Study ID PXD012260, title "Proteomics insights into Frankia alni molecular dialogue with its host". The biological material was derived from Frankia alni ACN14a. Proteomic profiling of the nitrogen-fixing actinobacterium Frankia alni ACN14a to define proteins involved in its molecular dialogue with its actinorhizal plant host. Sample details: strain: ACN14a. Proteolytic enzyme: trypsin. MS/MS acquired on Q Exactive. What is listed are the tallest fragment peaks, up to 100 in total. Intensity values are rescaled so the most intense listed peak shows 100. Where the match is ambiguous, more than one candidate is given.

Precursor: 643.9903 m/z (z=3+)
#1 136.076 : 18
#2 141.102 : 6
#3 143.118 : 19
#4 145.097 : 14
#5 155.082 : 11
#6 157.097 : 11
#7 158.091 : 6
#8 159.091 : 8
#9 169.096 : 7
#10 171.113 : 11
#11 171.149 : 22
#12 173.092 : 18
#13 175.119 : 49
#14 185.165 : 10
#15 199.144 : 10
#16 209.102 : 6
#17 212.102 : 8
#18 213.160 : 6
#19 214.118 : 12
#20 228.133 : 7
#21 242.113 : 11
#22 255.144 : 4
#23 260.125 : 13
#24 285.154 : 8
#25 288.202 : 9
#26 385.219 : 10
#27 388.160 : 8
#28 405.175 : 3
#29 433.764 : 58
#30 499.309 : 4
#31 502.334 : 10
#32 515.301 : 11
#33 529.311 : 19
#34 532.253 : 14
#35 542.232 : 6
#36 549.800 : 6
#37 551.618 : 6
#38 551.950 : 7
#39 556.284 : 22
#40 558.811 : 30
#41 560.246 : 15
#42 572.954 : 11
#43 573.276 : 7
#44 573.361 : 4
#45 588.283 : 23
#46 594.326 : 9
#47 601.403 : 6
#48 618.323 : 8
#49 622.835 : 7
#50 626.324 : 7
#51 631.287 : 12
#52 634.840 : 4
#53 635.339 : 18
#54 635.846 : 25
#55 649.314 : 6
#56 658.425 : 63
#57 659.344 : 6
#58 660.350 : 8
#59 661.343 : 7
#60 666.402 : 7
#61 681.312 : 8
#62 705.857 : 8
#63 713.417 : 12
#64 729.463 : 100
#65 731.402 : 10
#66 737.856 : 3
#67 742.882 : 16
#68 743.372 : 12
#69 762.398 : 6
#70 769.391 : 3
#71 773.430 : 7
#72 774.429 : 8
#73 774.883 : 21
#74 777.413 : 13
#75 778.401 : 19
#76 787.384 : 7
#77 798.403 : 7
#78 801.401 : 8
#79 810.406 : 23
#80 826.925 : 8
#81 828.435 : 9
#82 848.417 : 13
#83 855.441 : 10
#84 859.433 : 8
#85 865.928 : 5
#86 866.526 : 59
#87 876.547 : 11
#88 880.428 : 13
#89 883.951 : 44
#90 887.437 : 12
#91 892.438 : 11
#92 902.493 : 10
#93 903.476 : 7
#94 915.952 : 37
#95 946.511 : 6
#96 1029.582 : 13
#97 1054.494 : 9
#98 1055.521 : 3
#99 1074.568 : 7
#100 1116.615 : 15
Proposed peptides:
1. VGGPAGTRDQVDGM[+15.9949]WVLR, 99%
Modified residues: oxidation on M14
Formula: C82H132N26O26S
Calculated monoisotopic mass: 1928.9527 Da
Backbone bonds with an ion: 10 of 17
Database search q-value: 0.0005
Source protein: BD-FAE-like domain-containing protein (FRAAL4242, Q0RHY9)
Protein's organism: Frankia alni
Labelled peaks: 175.119 (y1 +R), 288.202 (y2 +L), 573.361 (y4 +WV), 777.413 (y6 +GM[+15.9949]), 892.438 (y7 +D), 774.883 (y13^2), 810.406 (y14^2 +A), 572.954 (y15^3 +P), 887.437 (y16^2 +G), 915.952 (y17^2 +G), 157.097 (b2 +VG), 214.118 (b3 +G), 158.091 (y1-17), 828.435 (y7-64), 737.856 (y12-17^2), 742.882 (y13-64^2), 778.401 (y14-64^2), 801.401 (y14-18^2), 855.441 (y16-64^2), 883.951 (y17-64^2), 159.091 (immonium W)